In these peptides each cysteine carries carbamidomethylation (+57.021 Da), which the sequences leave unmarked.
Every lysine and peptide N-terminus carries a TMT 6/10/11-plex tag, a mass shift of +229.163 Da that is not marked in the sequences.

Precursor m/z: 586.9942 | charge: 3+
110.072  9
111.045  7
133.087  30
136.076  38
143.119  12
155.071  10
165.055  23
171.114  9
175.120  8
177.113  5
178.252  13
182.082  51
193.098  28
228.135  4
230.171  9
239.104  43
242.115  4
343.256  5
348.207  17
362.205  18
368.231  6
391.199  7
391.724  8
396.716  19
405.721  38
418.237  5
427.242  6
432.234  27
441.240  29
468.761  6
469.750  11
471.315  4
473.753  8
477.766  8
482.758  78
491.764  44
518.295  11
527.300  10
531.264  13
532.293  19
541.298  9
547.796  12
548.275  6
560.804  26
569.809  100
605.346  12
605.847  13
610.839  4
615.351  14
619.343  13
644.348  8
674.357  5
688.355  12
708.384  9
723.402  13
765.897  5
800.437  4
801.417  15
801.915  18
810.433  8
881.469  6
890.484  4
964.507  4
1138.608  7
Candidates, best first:
#1 LQDHSATVGVIGLGY (very high)
Mods: only the fixed ones; Theoretical neutral mass: 1757.9515 Da; Error: +5.3 ppm; Protein's organism: Desulfitobacterium hafniense; Termini: one end was not made by the enzyme; Order taken from the database: D3-H4, I11-L13
Fragment ions:
110.072  9 [immonium H]
111.045  7 [?]
133.087  30 [?]
136.076  38 [immonium Y]
143.119  12 [int IG-CO]
155.071  10 [?]
165.055  23 [?]
171.114  9 [int IG]
175.120  8 [?]
177.113  5 [?]
178.252  13 [?]
182.082  51 [y1]
193.098  28 [?]
228.135  4 [int GLG]
230.171  9 [intact tag]
239.104  43 [y2]
242.115  4 [?]
343.256  5 [b1]
348.207  17 [?]
362.205  18 [b4²⁺]
368.231  6 [?]
391.199  7 [y4-H2O]
391.724  8 [?]
396.716  19 [b5-H2O²⁺]
405.721  38 [b5²⁺]
418.237  5 [?]
427.242  6 [?]
432.234  27 [b6-H2O²⁺]
441.240  29 [b6²⁺]
468.761  6 [?]
469.750  11 [?]
471.315  4 [b2]
473.753  8 [?]
477.766  8 [?]
482.758  78 [b7-H2O²⁺]
491.764  44 [b7²⁺]
518.295  11 [?]
527.300  10 [?]
531.264  13 [?]
532.293  19 [b8-H2O²⁺]
541.298  9 [b8²⁺]
547.796  12 [?]
548.275  6 [?]
560.804  26 [b9-H2O²⁺]
569.809  100 [b9²⁺]
605.346  12 [?]
605.847  13 [?]
610.839  4 [?]
615.351  14 [?]
619.343  13 [b10²⁺]
644.348  8 [?]
674.357  5 [?]
688.355  12 [?]
708.384  9 [?]
723.402  13 [b4]
765.897  5 [?]
800.437  4 [?]
801.417  15 [?]
801.915  18 [?]
810.433  8 [b5]
881.469  6 [b6]
890.484  4 [?]
964.507  4 [b7-H2O]
1138.608  7 [b9]

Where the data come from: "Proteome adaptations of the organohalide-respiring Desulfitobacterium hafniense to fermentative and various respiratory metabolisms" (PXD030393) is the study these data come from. The sample analysed here came from Desulfitobacterium hafniense DCB-2. Conditions of this sample: strain: DCB-2; material: cells; extract: OFF-Gel peptide fraction; fraction: 04. The digest was prepared with trypsin. The mass spectrometer used was Orbitrap Fusion Lumos, with HCD as the fragmentation method.